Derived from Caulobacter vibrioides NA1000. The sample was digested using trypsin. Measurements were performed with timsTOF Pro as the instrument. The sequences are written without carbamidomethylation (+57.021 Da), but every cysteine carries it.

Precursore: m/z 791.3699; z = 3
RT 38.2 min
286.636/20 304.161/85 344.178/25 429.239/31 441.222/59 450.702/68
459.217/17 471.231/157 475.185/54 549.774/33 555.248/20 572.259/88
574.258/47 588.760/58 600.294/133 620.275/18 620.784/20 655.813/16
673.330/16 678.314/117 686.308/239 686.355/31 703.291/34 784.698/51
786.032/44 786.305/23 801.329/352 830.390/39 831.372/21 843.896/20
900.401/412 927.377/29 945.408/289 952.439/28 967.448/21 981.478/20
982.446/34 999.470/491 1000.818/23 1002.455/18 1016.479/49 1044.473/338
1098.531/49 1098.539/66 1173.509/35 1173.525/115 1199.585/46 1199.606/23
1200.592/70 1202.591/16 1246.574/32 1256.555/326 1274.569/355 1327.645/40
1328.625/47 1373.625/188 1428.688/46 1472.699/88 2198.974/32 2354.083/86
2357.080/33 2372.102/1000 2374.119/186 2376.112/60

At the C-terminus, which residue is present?
Arginine (R).

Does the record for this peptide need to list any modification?
None.

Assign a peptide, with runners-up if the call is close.
1. GREQPFDDVETVVVDNMHER - 99%

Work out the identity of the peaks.
2372.10 prec
999.47 y8
900.40 y7
1274.57 b11
801.33 y6
1044.47 b9
1256.56 b11-H2O
945.41 b8
686.31 y5
1373.63 b12
471.23 b4
600.29 y10++
678.31 b12-H2O++
1173.53 b10
572.26 y4
1472.70 b13
304.16 y2
450.70 y7++
1098.54 y9
441.22 y3
475.19 PFDD internal
1016.48 a9
1328.63 y11
1199.59 y10
830.39 b7
703.29 PFDDVE internal
982.45 y8-NH3
549.77 y9++
1246.57 a11
286.64 y4++
843.90 b15++
655.81 y11-H2O++

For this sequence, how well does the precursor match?
Using the theoretical m/z of 791.3694, one obtains an error of +0.7 ppm.

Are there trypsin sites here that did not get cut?
1 missed, following R2.

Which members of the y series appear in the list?
y2, y3, y4, y5, y6, y7, y8, y9, y10 and y11.